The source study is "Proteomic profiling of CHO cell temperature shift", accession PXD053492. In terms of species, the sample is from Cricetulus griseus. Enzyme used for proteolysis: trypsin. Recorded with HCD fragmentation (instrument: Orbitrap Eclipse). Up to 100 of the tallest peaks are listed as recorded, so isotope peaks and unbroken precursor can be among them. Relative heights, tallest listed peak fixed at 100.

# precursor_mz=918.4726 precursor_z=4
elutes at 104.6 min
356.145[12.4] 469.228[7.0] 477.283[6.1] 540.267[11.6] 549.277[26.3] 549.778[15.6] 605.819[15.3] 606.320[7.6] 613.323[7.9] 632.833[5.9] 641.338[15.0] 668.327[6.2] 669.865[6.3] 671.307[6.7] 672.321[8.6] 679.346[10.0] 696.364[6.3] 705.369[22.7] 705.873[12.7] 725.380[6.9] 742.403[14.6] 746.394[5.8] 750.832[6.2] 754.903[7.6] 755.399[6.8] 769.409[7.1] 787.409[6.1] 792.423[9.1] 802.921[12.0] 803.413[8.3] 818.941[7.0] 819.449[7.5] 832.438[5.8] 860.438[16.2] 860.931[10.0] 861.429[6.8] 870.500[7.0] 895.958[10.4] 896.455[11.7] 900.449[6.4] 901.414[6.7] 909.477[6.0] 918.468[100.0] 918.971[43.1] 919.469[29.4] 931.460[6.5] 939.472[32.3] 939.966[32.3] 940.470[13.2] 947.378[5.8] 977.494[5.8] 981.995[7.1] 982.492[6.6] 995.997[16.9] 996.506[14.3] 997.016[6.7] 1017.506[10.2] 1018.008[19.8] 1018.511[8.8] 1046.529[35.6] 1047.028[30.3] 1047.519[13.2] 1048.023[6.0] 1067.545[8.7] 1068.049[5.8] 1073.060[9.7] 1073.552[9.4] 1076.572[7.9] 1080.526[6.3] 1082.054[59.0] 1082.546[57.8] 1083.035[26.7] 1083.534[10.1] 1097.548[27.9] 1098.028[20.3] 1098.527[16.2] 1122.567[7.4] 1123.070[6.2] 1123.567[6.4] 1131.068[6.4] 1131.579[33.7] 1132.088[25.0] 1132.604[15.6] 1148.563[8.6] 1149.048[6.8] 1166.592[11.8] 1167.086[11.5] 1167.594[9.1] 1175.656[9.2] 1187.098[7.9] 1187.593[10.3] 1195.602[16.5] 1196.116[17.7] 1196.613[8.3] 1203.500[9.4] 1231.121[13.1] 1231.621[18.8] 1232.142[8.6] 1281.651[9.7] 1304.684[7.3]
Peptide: QSKPVTTPEEIAQVATISAN(deam)GDKDIGNIISDAMKK, 0.95
Modified residues: deamidation on N20 | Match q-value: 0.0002 | Neutral mass: 3669.861 Da | Residues whose order the peaks leave open: Q1-T7, P8-E10, G21-K23, D24-I25, G26-I28, S30-D31, A32-K35
Peak labels: 477.283 is y4, 679.346 is y6, 792.423 is y7, 1076.572 is y10, 1304.684 is y12, 802.921 is y15++, 860.438 is y16++, 895.958 is y17++, 939.472 is y18++, 995.997 is y19++, 1046.529 is y20++, 1082.054 is y21++, 1131.579 is y22++, 1195.602 is y23++, 1231.121 is y24++, 742.403 is b7, 1097.548 is b10, 549.277 is b10++, 605.819 is b11++, 1281.651 is b12, 641.338 is b12++, 705.369 is b13++, 754.903 is b14++, 1073.060 is y21-H2O++, 1122.567 is y22-H2O++, 1187.098 is y23-NH3++, 725.380 is b7-NH3, 1080.526 is b10-NH3, 540.267 is b10-H2O++, 632.833 is b12-NH3++, 696.364 is b13-H2O++, 746.394 is b14-NH3++, 832.438 is b16-NH3++, 356.145 is int. PEE, 469.228 is int. PEEI, 668.327 is int. PEEIAQ, 549.778 is b10++ M+1, 606.320 is b11++ M+1, 705.873 is b13++ M+1, 755.399 is b14++ M+1, 896.455 is y17++ M+1, 939.966 is y18++ M+1, 940.470 is y18++ M+2, 996.506 is y19++ M+1, 997.016 is y19++ M+2, 1047.028 is y20++ M+1, 1123.070 is y22-H2O++ M+1, 1123.567 is y22-H2O++ M+2, 1132.088 is y22++ M+1, 1187.593 is y23-NH3++ M+1, 1231.621 is y24++ M+1